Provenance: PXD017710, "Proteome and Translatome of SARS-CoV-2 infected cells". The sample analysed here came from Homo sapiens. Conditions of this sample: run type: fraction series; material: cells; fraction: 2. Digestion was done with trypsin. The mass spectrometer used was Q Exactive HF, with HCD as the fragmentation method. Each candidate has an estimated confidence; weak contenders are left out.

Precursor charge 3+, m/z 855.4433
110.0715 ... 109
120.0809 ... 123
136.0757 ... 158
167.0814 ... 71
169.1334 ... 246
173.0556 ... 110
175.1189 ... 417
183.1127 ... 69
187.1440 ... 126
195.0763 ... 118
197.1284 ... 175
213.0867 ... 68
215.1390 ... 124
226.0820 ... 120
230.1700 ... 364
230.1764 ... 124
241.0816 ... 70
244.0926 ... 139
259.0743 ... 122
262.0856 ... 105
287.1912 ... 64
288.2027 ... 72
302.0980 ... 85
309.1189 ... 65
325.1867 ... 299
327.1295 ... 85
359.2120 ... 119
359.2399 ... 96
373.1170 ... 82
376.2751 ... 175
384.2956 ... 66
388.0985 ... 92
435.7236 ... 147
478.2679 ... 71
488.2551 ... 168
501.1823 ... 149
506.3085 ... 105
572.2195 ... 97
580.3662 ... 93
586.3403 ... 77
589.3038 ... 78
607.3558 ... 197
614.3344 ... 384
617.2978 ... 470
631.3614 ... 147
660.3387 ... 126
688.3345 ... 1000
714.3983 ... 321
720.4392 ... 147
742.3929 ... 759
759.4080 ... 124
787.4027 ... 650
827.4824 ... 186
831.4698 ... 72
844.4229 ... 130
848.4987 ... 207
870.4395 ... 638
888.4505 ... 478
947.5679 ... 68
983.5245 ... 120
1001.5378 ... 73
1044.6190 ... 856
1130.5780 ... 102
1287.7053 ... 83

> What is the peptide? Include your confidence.
(tmt)-EEEAVTIEM(ox)NEPVQLTFALR
Assignment confidence: very high, 99%

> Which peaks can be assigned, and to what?
175.1189,y1
288.2027,y2
359.2399,y3
506.3085,y4
607.3558,y5
720.4392,y6
848.4987,y7
947.5679,y8
1044.6190,y9
1287.7053,y11
359.2120,b1
488.2551,b2
617.2978,b3
688.3345,b4
787.4027,b5
888.4505,b6
1001.5378,b7
1130.5780,b8
831.4698,y7-NH3
870.4395,b6-H2O
983.5245,b7-H2O
589.3038,a3
660.3387,a4
759.4080,a5
169.1334,internal PV-CO
187.1440,internal TI-CO
197.1284,internal PV
215.1390,internal TI
226.0820,internal NE-H2O
244.0926,internal NE
262.0856,internal M(ox)N
325.1867,internal PVQ
120.0809,Imm-F
230.1700,cleaved tag

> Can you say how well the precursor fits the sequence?
Theory gives m/z 855.4420; the error is then +1.5 ppm.